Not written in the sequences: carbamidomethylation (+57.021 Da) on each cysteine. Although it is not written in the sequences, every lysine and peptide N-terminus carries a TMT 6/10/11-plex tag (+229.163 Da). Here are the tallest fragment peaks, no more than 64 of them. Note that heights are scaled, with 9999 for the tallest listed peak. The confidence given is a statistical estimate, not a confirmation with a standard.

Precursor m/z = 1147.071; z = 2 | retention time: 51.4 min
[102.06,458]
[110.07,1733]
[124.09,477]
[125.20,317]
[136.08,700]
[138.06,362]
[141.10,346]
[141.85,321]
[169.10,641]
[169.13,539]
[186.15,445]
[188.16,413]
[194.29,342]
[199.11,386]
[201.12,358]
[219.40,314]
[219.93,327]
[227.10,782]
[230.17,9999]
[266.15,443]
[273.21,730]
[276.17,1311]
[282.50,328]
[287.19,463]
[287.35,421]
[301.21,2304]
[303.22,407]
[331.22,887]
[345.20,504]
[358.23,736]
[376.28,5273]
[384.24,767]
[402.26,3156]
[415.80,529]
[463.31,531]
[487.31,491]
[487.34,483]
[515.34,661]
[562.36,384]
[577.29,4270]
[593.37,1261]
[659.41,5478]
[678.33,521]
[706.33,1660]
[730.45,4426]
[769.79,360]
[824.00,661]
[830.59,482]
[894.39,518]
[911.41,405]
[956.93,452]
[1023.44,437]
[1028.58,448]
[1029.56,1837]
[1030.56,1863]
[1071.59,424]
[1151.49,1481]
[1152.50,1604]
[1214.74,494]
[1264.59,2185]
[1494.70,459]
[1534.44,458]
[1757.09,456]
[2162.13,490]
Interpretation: TMDEMGQEIPSDAPWK [high, 99%]
Formula: C94[13C]8H159N21[15N]2O32S2
Monoisotopic mass: 2292.1172 Da
Bond coverage: 10 of 15
Organism: Mus musculus
Precursor neutral mass: 2292.127 Da
Order not shown by the fragments: M2-D3, M5-G6, Q7-E8, P10-D12
Marked peaks: 376.28: y1, 562.36: y2, 659.41: y3, 730.45: y4, 1029.56: y7, 331.22: b1, 577.29: b3, 706.33: b4, 894.39: b6, 1151.49: b8, 1264.59: b9, 303.22: a1, 678.33: a4, 102.06: Imm-E, 230.17: tag ion, 1030.56: y7+i, 1152.50: b8+i

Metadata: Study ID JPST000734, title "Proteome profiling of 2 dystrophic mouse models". Source organism: Mus musculus. Sample details: strain: C57BL/6 background; material: tibialis anterior muscle; health: mixed: healthy and Duchenne muscular dystrophy models; time: 80 weeks of age; multiplexed genotypes: wild type, mdx, mdx52 (3 mice each); fraction: IEF fraction 10. The protein sample was treated with trypsin for digestion. Instrument used: Q Exactive. Fragmentation used: HCD.